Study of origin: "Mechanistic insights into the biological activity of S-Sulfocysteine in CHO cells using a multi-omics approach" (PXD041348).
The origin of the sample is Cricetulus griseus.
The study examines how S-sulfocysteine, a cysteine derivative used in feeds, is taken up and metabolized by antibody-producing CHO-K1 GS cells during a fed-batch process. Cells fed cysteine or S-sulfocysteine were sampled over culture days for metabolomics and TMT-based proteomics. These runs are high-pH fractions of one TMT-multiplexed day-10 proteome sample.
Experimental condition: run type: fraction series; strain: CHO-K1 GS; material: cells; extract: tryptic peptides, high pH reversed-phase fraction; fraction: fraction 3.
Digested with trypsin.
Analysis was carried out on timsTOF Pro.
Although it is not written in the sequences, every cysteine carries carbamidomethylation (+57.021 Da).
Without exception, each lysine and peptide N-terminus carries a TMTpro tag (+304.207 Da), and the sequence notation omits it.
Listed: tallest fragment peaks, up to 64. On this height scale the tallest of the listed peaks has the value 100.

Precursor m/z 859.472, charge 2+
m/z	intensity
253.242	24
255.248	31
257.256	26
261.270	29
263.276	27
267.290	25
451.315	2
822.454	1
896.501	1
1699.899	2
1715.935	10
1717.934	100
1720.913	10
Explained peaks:
y1	451.315
y6	896.501
b4	822.454
Assignment: CIMLSGETAK
Certainty: possible, 60%